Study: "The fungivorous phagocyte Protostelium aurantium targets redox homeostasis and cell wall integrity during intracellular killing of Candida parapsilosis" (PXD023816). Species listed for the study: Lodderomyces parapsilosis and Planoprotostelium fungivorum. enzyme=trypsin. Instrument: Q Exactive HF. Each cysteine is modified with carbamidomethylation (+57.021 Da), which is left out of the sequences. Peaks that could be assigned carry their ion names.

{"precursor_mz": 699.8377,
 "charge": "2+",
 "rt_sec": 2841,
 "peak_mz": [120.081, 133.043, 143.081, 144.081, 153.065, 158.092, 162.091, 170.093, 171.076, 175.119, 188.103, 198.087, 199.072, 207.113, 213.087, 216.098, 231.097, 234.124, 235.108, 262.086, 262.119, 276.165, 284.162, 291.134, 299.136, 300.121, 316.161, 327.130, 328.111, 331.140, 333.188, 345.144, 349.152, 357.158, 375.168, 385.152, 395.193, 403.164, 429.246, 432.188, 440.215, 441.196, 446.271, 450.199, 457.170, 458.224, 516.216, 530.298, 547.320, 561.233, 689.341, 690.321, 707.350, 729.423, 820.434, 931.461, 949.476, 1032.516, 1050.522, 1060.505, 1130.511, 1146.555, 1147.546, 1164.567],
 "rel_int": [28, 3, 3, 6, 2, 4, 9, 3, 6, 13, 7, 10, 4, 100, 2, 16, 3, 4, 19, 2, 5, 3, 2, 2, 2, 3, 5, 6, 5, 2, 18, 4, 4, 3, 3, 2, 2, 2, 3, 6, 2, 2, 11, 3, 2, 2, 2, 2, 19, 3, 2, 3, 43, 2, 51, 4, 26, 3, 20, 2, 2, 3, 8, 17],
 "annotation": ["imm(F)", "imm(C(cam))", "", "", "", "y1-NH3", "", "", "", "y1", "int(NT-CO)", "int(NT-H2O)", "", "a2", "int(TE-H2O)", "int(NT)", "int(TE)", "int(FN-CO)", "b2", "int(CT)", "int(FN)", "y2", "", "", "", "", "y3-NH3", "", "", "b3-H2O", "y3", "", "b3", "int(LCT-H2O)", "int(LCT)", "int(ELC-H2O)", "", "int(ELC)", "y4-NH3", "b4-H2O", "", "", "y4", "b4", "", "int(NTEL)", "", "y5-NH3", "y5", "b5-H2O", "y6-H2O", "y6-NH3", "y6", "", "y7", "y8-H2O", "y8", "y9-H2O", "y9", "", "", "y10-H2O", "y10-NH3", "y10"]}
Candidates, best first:
  SFNTELCTLGTR | 0.99
Formula: C58H95N17O21S
Calculated mass: 1397.6609 Da
Bonds covered: 10 of 11
From protein: Tripeptidyl peptidase I (PROFUN_10741, A0A2P6N7X9)
Position in protein: 331-342
Species: Planoprotostelium fungivorum
Measured neutral mass: 1397.661 Da